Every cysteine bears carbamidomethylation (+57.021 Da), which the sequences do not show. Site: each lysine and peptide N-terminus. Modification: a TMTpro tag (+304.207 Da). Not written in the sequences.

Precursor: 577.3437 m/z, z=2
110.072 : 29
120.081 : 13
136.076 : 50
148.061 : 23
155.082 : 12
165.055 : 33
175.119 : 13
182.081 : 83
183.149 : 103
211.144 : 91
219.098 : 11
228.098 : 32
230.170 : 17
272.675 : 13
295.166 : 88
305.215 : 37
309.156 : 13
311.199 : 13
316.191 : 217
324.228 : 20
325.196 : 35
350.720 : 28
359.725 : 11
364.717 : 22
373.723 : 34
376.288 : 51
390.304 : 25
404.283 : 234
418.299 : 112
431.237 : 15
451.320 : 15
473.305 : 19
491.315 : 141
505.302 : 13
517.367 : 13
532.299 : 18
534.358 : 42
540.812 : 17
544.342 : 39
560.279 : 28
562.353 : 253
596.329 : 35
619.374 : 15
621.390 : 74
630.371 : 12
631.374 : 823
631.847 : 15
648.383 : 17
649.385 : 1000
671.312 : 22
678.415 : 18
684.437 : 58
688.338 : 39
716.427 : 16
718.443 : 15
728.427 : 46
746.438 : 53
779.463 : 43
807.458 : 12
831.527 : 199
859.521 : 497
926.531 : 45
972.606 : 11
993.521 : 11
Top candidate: VSASPLLY
Reliability: 0.99
Molecular formula: C48[13C]7H89N9[15N]2O15; Error: +1.2 ppm; Matched intensity: 77%; Bond coverage: 7 of 7; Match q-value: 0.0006; Species: Mus musculus; Observed mass: 1152.673 Da; Termini: one end was not made by the enzyme; Order not fixed by the main ion series: none
Matched peaks: y1 at 182.081, y2 at 295.166, y4 at 505.302, b1 at 404.283, b2 at 491.315, b3 at 562.353, b4 at 649.385, b5 at 746.438, b6 at 859.521, b7 at 972.606, b2-H2O at 473.305, b3-H2O at 544.342, b4-H2O at 631.374, b5-H2O at 728.427, a1 at 376.288, a3 at 534.358, a4 at 621.390, a5 at 718.443, a6 at 831.527, int PL-CO at 183.149, int PL at 211.144, int PLL at 324.228, Imm-Y at 136.076, tag ion at 305.215

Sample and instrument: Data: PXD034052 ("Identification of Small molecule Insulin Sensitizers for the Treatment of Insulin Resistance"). The sample derives from Mus musculus. The sample: multiplex: pooled TMTpro-16plex channels of mixed experimental conditions. Digestion of the proteins employed trypsin. The spectra come from Orbitrap Eclipse, and fragmentation was by HCD.